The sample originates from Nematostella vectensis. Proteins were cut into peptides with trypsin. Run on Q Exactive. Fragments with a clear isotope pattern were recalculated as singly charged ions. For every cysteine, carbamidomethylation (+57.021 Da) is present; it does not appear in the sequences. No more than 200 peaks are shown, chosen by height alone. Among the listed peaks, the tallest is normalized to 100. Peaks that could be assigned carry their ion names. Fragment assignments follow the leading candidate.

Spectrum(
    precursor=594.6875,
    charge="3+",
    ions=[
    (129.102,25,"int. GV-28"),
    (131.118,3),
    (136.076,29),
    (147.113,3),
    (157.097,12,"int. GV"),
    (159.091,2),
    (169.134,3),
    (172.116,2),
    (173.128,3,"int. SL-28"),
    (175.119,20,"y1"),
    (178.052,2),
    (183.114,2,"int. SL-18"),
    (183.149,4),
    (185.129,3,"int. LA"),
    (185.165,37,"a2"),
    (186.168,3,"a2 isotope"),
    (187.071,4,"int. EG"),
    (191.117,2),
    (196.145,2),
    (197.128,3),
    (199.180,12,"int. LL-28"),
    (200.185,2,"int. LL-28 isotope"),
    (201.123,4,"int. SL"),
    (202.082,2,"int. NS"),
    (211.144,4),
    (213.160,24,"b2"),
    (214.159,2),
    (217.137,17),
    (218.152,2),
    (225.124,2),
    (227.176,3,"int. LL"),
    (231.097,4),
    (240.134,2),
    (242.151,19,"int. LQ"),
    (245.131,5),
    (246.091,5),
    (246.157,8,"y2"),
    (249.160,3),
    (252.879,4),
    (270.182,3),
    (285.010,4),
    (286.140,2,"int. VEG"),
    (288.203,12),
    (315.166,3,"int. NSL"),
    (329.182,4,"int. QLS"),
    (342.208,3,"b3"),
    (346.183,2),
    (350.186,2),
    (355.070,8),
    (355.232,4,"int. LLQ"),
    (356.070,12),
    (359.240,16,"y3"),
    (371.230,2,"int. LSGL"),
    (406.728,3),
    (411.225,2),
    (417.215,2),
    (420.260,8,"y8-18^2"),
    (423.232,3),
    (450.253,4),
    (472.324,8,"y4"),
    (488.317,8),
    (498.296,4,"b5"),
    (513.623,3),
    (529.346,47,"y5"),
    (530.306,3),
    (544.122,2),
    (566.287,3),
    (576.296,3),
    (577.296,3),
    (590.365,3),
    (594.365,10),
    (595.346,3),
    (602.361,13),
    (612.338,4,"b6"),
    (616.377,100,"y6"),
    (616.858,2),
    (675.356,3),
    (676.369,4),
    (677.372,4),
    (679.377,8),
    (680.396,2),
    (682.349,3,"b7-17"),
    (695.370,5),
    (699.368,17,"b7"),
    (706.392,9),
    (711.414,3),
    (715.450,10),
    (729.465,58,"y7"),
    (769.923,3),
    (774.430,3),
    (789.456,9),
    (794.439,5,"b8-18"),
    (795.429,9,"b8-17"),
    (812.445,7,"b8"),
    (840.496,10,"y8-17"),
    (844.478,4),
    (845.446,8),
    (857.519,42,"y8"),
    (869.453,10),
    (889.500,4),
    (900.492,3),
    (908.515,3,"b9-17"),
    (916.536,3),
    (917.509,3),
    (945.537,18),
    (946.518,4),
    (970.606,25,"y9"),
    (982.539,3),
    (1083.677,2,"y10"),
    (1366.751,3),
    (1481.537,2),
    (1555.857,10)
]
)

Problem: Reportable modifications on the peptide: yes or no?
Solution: Modifications to report: none.

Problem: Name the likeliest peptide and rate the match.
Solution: IVEGVNSLLQLSGLLAR (0.99)

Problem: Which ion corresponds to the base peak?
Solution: That peak, m/z 616.377, is y6: the last 6 residues (SGLLAR), charge 1+.

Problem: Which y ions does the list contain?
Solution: y1, y2, y3, y4, y5, y6, y7, y8, y9 and y10.

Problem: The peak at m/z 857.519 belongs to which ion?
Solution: The peak at m/z 857.519 is y8: the last 8 residues (QLSGLLAR), charge 1+.